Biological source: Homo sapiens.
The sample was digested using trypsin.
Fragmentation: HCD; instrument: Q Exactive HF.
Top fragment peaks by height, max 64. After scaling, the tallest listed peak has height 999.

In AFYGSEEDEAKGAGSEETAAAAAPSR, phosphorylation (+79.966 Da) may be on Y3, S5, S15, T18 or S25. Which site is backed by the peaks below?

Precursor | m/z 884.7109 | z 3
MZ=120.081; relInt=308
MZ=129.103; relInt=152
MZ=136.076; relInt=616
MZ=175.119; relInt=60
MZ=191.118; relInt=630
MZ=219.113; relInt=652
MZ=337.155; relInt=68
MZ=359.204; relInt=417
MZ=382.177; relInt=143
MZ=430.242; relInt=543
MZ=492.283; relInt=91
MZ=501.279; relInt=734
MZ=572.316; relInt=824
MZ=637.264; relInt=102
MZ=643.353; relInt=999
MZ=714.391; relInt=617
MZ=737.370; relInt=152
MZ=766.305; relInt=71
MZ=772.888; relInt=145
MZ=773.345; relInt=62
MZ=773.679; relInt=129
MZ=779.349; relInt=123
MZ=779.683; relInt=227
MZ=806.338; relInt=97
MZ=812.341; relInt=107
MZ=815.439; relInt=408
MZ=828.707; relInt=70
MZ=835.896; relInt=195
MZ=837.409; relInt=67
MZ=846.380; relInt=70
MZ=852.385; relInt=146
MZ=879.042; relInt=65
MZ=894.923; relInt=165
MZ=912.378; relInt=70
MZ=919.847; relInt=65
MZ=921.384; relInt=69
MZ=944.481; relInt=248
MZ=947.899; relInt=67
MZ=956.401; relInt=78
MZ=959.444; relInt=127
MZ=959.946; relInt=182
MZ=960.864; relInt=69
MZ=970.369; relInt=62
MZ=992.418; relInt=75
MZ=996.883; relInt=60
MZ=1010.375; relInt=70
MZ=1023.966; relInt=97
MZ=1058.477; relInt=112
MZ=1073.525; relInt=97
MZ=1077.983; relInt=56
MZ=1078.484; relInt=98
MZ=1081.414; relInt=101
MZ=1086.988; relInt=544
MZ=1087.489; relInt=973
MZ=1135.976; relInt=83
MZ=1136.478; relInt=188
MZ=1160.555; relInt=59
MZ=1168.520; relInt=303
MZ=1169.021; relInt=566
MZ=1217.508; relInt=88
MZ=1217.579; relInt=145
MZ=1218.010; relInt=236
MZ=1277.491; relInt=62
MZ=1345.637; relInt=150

Fits S5, not Y3: b(3) at 382.177 and y(23)^2 at 1135.976. Supporting ion data: y(16)^2 at 737.370, y(19)^2 at 894.923 and y(15) at 1345.637. Fit: S5, not S15. S5 accounts for y(9) at 815.439, y(19)^2 at 894.923 and y(10) at 944.481, which T18 cannot do. The modification sits at S5, so the peptide is AFYGS[Phospho]EEDEAKGAGSEETAAAAAPSR.

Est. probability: 99%
Peaks accounted for: 120.08 [imm(F)]; 136.08 [imm(Y)]; 175.12 [y(1)]; 191.12 [a(2)]; 219.11 [b(2)]; 359.20 [y(3)]; 382.18 [b(3)]; 430.24 [y(4)]; 501.28 [y(5)]; 572.32 [y(6)]; 637.26 [b(6)-H3PO4]; 643.35 [y(7)]; 714.39 [y(8)]; 737.37 [y(16)^2]; 766.31 [b(7)-H3PO4]; 772.89 [y(17)^2]; 815.44 [y(9)]; 837.41 [y(18)^2]; 879.04 [precursor-NH3^3]; 894.92 [y(19)^2]; 944.48 [y(10)]; 956.40 [b(19)-H3PO4^2]; 959.44 [y(20)^2]; 959.95 [y(20)^2 13C]; 960.86 [b(18)-H2O^2]; 996.88 [b(19)-NH3^2]; 1010.38 [b(9)-H3PO4]; 1023.97 [y(21)^2]; 1058.48 [y(22)-H3PO4^2]; 1073.53 [y(11)]; 1081.41 [b(10)-H3PO4]; 1086.99 [y(23)-H3PO4^2]; 1087.49 [y(23)-H3PO4^2 13C]; 1135.98 [y(23)^2]; 1136.48 [y(23)^2 13C]; 1160.56 [y(12)]; 1168.52 [y(24)-H3PO4^2]; 1169.02 [y(24)-H3PO4^2 13C]; 1217.51 [y(24)^2]; 1217.58 [y(13)]; 1218.01 [y(24)^2 13C]; 1345.64 [y(15)]